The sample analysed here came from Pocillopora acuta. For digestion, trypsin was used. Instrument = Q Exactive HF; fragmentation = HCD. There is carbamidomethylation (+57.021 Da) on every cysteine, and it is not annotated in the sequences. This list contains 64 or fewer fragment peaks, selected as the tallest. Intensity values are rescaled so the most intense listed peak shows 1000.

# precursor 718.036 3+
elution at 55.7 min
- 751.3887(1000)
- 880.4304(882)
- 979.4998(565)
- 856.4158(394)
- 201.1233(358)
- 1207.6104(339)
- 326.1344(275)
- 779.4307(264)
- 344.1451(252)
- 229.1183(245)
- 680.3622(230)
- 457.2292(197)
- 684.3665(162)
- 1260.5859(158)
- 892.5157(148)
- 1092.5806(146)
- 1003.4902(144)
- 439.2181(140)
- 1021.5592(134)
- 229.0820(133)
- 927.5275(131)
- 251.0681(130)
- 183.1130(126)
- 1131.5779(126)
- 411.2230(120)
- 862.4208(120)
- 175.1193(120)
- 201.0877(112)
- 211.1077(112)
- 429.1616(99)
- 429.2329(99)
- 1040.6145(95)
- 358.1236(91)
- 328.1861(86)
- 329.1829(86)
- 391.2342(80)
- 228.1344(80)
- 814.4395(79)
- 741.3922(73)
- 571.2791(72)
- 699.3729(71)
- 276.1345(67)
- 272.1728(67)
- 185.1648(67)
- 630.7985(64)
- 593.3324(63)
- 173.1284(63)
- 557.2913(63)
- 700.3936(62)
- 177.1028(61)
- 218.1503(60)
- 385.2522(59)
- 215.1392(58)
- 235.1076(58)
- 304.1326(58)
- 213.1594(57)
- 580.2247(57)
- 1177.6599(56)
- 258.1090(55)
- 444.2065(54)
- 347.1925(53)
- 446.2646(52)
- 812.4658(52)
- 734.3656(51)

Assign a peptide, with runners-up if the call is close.
ADRDLIGDFQEIVSFVEAK (high)

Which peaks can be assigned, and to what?
218.1503 -> y2 | 347.1925 -> y3 | 446.2646 -> y4 | 593.3324 -> y5 | 680.3622 -> y6 | 779.4307 -> y7 | 892.5157 -> y8 | 1021.5592 -> y9 | 571.2791 -> b5 | 684.3665 -> b6 | 741.3922 -> b7 | 856.4158 -> b8 | 1003.4902 -> b9 | 1260.5859 -> b11 | 630.7985 -> b11 2+ | 201.1233 -> y2-NH3 | 329.1829 -> y3-H2O | 429.2329 -> y4-NH3